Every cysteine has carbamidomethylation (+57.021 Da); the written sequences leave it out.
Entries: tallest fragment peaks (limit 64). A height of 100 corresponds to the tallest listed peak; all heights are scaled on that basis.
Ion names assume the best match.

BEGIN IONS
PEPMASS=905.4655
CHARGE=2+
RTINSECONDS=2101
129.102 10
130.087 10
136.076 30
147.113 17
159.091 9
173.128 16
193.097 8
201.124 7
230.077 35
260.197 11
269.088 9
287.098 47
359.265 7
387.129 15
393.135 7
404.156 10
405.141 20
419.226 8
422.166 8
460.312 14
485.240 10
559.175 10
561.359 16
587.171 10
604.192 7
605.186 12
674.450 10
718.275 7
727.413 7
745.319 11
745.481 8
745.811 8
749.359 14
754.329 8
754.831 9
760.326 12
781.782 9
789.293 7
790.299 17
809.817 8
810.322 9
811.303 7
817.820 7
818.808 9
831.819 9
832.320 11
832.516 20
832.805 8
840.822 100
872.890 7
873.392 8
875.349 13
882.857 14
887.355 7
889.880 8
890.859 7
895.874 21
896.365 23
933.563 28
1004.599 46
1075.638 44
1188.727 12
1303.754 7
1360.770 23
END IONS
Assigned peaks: 147.113 is y1, 260.197 is y2, 359.265 is y3, 460.312 is y4, 561.359 is y5, 674.450 is y6, 745.481 is y7, 832.516 is y8, 933.563 is y9, 1004.599 is y10, 1075.638 is y11, 1188.727 is y12, 1303.754 is y13, 1360.770 is y14, 230.077 is b2, 287.098 is b3, 129.102 is y1-H2O, 130.087 is y1-NH3, 269.088 is b3-H2O, 605.186 is b6-NH3, 718.275 is b7-NH3, 173.128 is internal TV-CO, 201.124 is internal TV, 136.076 is imm Y
What it could be:
1. DNGYGDLAATSALTTVIK: 0.99
PTMs: none | Monoisotopic mass: 1808.9156 Da | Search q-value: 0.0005 | Source protein: Exported protein 2 (PF3D7_1471100, Q8IKC8) | Residues: 25-42 | Cleavage: one end was not made by the enzyme

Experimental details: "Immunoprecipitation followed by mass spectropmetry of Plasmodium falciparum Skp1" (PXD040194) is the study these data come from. Material from Plasmodium falciparum 3D7 was analysed. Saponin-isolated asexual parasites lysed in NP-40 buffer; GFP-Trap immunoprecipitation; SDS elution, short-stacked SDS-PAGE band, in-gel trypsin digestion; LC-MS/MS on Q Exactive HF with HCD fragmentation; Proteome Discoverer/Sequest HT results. Enzyme used for proteolysis: trypsin. Acquired on Q Exactive HF with HCD.